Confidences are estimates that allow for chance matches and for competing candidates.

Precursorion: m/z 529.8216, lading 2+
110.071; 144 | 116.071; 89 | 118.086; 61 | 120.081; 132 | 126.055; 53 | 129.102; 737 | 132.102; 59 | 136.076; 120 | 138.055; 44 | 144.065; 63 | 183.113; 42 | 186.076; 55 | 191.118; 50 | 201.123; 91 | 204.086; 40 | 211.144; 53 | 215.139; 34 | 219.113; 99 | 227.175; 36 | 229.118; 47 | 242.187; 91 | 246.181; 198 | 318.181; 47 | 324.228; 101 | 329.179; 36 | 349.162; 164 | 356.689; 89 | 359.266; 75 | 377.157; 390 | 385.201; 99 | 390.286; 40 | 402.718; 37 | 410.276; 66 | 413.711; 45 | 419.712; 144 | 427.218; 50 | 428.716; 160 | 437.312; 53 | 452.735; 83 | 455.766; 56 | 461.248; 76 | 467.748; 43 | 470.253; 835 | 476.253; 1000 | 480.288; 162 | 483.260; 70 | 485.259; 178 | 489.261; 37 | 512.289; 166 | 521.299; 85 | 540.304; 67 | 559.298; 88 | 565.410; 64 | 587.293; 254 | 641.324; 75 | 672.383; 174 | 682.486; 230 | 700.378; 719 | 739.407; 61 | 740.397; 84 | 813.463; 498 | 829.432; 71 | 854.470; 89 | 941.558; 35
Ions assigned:
118.086 y1 +V
246.181 y2 +K
359.266 y3 +L
682.486 y6 +PLI
410.276 y7^2+ +H
377.157 b3 +(-17.03)-QQH
587.293 b5 +PL
700.378 b6 +I
813.463 b7 +L
941.558 b8 +K
349.162 a3
559.298 a5
672.383 a6
324.228 internal-PLI
437.312 internal-PLIL
565.410 internal-PLILK
110.071 imm H
Suggested sequence: (-17.03)-QQHPLILKV (confidence 99%)
PTMs: cyclisation to pyroglutamate on the N-terminus | Mass error: +0.2 ppm | Bond coverage: 6 of 8 | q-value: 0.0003 | Organism: Homo sapiens | Residues whose order the peaks leave open: Q1-Q2, P4-L5

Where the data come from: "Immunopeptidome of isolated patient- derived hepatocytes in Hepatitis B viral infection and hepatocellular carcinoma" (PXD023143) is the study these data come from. The sample under study is from Homo sapiens. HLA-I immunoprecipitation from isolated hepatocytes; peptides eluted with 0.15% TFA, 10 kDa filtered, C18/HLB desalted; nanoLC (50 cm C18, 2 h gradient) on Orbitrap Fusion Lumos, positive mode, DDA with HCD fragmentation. The experiment did not involve protease digestion of the sample. Spectra were acquired by HCD fragmentation; the instrument was Orbitrap Fusion Lumos.